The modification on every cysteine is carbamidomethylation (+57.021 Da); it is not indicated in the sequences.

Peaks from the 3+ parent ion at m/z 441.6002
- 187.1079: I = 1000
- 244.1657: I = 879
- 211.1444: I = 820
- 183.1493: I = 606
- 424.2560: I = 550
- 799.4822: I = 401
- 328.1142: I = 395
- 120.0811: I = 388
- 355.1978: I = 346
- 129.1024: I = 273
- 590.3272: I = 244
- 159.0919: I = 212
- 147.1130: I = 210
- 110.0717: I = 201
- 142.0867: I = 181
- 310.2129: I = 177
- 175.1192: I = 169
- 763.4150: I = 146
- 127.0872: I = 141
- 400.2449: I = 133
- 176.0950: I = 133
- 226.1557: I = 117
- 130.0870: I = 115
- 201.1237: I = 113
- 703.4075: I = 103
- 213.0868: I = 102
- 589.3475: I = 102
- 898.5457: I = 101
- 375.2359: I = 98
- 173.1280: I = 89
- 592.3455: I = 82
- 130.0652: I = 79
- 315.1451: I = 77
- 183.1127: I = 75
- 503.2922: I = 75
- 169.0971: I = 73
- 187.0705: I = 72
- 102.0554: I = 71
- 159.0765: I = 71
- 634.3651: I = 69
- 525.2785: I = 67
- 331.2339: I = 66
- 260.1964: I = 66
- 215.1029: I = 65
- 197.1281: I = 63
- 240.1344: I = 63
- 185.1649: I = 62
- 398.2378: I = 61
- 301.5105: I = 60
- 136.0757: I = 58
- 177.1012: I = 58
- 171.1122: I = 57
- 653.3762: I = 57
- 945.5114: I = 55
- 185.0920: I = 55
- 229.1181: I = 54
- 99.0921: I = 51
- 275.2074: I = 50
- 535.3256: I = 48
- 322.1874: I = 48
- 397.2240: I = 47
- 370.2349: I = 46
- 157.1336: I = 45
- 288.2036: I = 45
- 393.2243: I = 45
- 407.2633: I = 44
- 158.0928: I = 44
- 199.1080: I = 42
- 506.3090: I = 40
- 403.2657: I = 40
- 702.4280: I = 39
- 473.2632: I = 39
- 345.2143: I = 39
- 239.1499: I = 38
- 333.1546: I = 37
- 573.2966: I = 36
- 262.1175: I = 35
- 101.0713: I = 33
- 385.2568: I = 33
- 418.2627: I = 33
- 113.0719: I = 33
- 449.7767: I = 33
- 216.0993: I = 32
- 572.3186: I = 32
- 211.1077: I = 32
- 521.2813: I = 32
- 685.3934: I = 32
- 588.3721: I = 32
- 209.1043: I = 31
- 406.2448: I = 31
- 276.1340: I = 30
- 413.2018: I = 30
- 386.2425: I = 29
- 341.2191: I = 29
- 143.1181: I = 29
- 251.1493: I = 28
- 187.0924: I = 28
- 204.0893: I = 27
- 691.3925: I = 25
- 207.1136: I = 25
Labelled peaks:
* 147.1130 = y1 +K
* 275.2074 = y2 +K
* 403.2657 = y3 +Q
* 589.3475 = y4 +W
* 702.4280 = y5 +L
* 799.4822 = y6 +P
* 400.2449 = y6^2
* 898.5457 = y7 +V
* 449.7767 = y7^2
* 370.2349 = y9^3 +PL
* 215.1029 = b2 +DV
* 129.1024 = y1-18
* 130.0870 = y1-17
* 385.2568 = y3-18
* 386.2425 = y3-17
* 572.3186 = y4-17
* 685.3934 = y5-17
* 187.1079 = a2
* 310.2129 = internal-VPL
* 397.2240 = internal-PLW
* 407.2633 = internal-PLVP
* 525.2785 = internal-PLWQ
* 653.3762 = internal-PLWQK
* 101.0713 = Q immonium
* 159.0919 = W immonium
Leading candidate: DVPLVPLWQKK (near certain, 99%)
Mods: none
Precursor error: +2.2 ppm
Backbone bonds with an ion: 8 of 10
Precursor neutral mass: 1321.779 Da
Residues whose order the peaks leave open: D1-V2, P3-L4

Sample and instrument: The sample is from Streptomyces peucetius subsp. caesius. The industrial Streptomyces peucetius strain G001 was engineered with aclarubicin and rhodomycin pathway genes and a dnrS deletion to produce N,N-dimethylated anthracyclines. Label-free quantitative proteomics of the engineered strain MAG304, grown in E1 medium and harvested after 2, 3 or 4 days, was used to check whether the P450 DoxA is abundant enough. Protein cleavage by trypsin. Instrument = Q Exactive HF; fragmentation = HCD.